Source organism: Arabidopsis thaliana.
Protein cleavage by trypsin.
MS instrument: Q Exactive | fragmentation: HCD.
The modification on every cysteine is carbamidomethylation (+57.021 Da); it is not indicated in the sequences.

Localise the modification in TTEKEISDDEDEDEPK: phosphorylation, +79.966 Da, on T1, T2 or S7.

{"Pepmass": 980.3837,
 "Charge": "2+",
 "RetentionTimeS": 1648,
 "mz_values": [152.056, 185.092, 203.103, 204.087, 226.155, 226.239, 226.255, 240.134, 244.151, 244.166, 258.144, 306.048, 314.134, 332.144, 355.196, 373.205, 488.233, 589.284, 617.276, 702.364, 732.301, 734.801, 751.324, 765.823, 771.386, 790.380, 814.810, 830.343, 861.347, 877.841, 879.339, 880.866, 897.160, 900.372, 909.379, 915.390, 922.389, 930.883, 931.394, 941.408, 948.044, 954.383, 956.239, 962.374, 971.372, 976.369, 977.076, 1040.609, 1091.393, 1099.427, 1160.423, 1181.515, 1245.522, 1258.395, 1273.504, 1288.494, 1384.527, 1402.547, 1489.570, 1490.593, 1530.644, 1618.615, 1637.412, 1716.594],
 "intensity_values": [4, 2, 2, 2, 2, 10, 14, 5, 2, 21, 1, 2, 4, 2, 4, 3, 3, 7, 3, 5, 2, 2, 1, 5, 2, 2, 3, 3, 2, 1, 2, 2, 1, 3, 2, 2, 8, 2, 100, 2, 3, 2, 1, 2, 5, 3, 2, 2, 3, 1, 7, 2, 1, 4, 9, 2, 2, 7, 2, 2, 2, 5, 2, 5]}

Fits S7, not T2: b5 at 589.284, b6 at 702.364 and y10 at 1258.395. Modification at S7 explains b5 at 589.284, b6 at 702.364 and y10 at 1258.395; modification at T1 does not. The modified residue is S7: TTEKEIS(+79.97)DDEDEDEPK.

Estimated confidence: 99%
Fragment assignments: 185.092 b2-18, 203.103 b2, 226.155 y2-18, 240.134 internal EK-18, 244.166 y2, 258.144 internal EK, 314.134 b3-18, 332.144 b3, 355.196 y3-18, 373.205 y3, 488.233 y4, 589.284 b5, 617.276 y5, 702.364 b6, 732.301 y6, 765.823 y13-98^2, 771.386 b7-98, 814.810 y13^2, 830.343 y14-98^2, 861.347 y7, 879.339 y14^2, 880.866 y15-98^2, 931.394 parent-98^2, 971.372 parent-18^2, 976.369 y8, 1091.393 y9, 1160.423 y10-98, 1258.395 y10, 1273.504 y11-98, 1402.547 y12-98, 1489.570 b13-98, 1530.644 y13-98, 1618.615 b14-98, 1716.594 b14